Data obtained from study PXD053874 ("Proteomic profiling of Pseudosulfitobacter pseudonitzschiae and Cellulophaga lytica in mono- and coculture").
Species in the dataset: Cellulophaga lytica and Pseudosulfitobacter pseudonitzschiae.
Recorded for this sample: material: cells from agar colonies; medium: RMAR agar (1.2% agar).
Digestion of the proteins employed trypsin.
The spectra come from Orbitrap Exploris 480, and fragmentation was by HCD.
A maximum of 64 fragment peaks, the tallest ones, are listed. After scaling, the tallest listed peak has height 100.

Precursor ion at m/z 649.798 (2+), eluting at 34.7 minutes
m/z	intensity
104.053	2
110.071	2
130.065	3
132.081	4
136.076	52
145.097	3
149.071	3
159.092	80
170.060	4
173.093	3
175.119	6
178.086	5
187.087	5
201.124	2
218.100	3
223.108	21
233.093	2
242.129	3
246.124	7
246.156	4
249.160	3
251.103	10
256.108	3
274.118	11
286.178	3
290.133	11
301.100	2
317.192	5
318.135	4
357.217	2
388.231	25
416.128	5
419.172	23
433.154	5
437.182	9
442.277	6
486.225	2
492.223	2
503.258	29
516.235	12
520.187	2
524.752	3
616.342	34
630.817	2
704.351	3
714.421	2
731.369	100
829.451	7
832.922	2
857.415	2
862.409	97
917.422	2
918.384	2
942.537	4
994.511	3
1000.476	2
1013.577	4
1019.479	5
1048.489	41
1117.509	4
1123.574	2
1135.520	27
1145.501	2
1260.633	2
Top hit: YSWMDIDAAAR (prob. 0.99)
Modified residues: none
Theoretical neutral mass: 1297.5761 Da
Share of listed intensity explained: 83%
Backbone bonds with an ion: 10 of 10
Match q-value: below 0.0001
Source protein: Gliding motility-associated lipoprotein GldK (Celly_0759, F0RCB4)
Location: 199-209
Matched peaks:
731.369,y7
862.409,y8
159.092,immonium W
136.076,immonium Y
1048.489,y9
616.342,y6
503.258,y5
1135.520,y10
388.231,y4
419.172,b3-18
223.108,a2
516.235,y9-17(2+)
274.118,internal SW
251.103,b2
437.182,b3
246.124,internal SW-28
175.119,y1
433.154,internal WMD
317.192,y3
1117.509,y10-18
246.156,y2
256.108,internal SW-18
524.752,y9(2+)
520.187,internal SWMD
104.053,immonium M
233.093,b2-18